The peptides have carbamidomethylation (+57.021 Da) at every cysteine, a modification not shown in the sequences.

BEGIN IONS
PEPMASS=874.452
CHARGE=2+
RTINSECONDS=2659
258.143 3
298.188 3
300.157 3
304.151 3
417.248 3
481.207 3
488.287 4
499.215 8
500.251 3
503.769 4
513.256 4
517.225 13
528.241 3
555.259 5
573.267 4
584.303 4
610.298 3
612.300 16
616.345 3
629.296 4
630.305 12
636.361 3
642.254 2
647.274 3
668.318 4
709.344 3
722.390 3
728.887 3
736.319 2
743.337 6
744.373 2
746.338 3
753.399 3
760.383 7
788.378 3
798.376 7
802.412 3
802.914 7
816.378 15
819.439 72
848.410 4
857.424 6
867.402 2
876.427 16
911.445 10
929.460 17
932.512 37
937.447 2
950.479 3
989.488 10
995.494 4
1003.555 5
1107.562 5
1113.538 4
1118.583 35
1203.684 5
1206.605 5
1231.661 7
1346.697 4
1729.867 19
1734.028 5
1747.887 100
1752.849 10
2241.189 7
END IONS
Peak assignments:
m/z 258.143: internal VGT
m/z 300.157: internal LN(+0.98)A
m/z 417.248: y3
m/z 488.287: y4
m/z 499.215: b6-H2O
m/z 517.225: b6
m/z 612.300: b7-H2O
m/z 616.345: y11 2+
m/z 630.305: b7
m/z 722.390: y6
m/z 744.373: y14-NH3 2+
m/z 788.378: a9
m/z 798.376: b9-H2O
m/z 802.412: y15 2+
m/z 816.378: b9
m/z 819.439: y7
m/z 911.445: b10-H2O
m/z 929.460: b10
m/z 932.512: y8
m/z 1003.555: y9
m/z 1113.538: b12
m/z 1118.583: y10
m/z 1231.661: y11
m/z 1346.697: y12
m/z 1747.887: precursor
Possible identities:
1. GSVGTDLN(+0.98)AIPSFAIER | 0.99
Modifications: deamidation on N8
Formula: C76H122N20O27
Calculated mass: 1746.8788 Da
Share of listed intensity explained: 67%
Order not shown by the fragments: G1-S2, V3-T5, I15-R17

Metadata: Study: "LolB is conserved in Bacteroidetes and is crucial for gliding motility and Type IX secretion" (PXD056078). The material is from Flavobacterium johnsoniae. Protease for the digest: trypsin. Recorded on timsTOF Pro.